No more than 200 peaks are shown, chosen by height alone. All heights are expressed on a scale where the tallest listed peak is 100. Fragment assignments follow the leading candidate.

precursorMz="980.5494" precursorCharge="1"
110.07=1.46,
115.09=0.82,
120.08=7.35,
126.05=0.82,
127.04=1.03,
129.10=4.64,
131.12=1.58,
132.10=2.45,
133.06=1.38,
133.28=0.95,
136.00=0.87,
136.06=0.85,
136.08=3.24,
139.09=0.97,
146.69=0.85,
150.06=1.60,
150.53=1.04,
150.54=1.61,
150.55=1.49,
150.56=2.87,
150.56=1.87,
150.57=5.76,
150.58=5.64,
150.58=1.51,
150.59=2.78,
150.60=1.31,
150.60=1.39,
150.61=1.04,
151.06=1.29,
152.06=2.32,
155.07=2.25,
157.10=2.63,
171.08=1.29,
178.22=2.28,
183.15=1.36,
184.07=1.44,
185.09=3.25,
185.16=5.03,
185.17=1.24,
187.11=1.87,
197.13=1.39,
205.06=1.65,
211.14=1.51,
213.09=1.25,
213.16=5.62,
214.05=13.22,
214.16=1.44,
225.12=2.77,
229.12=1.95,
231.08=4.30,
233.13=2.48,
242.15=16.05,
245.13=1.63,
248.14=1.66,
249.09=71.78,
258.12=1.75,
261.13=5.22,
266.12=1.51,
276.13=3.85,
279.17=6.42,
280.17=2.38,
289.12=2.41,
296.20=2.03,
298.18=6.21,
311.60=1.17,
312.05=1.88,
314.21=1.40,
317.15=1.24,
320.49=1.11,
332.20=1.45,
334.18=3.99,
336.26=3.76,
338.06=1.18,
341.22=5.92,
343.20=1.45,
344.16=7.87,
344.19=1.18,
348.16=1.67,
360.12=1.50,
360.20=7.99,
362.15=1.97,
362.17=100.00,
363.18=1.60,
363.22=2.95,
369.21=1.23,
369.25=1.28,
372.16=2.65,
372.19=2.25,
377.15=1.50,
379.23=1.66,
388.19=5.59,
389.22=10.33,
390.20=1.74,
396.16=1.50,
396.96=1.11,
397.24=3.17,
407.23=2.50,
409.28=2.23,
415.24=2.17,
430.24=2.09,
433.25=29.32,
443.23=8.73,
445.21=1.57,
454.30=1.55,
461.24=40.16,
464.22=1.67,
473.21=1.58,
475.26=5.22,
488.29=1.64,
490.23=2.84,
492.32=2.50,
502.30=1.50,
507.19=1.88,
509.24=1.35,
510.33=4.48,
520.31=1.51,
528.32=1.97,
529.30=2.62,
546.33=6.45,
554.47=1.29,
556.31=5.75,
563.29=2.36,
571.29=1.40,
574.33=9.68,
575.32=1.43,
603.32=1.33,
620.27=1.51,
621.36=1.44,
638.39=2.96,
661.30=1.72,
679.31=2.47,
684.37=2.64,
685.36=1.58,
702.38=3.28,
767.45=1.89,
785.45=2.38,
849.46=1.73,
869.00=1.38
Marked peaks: imm F at 120.08, y1 at 132.10, b2-CH4SO at 185.09, int LV-CO at 185.16, int LV at 213.16, int LQ-CO at 214.16, int M[Oxidation]L-CO at 233.13, int LQ at 242.15, int QF-CO at 248.14, b2 at 249.09, int M[Oxidation]L at 261.13, int QF at 276.13, y2 at 279.17, b3-CH4SO at 298.18, a3 at 334.18, int VLQ at 341.22, int M[Oxidation]LV at 360.20, b3 at 362.17, b3 M+1 at 363.18, y3-H2O at 389.22, b4-CH4SO at 397.24, y3 at 407.23, a4 at 433.25, b4-H2O at 443.23, int LVLQ at 454.30, b4 at 461.24, int VLQF at 488.29, y4-H2O at 502.30, b5-CH4SO at 510.33, y4 at 520.31, a5 at 546.33, b5-H2O at 556.31, b5 at 574.33, b6-CH4SO at 638.39, b6-H2O at 684.37, b6-NH3 at 685.36, b6 at 702.38, b7-CH4SO at 785.45, b7 at 849.46
Likeliest peptide: TM[Oxidation]LVLQFI, 99%
Modifications: oxidation on M2; Formula: C46H77N9O12S; Calculated mass: 979.5412 Da; Precursor error: +0.9 ppm; Bond coverage: 6 of 7; Source protein: Protein mono-ADP-ribosyltransferase PARP4 (PARP4, Q9UKK3); Location: 1629-1636; Precursor neutral mass: 979.542 Da

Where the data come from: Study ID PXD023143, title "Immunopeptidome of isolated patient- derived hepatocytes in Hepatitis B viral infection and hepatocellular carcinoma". Sample origin: Homo sapiens. Sample conditions: extract: HLA-I bound peptides (immunoprecipitation). Enzyme field: none; sample not digested. Spectra were acquired by HCD fragmentation; the instrument was Orbitrap Fusion Lumos.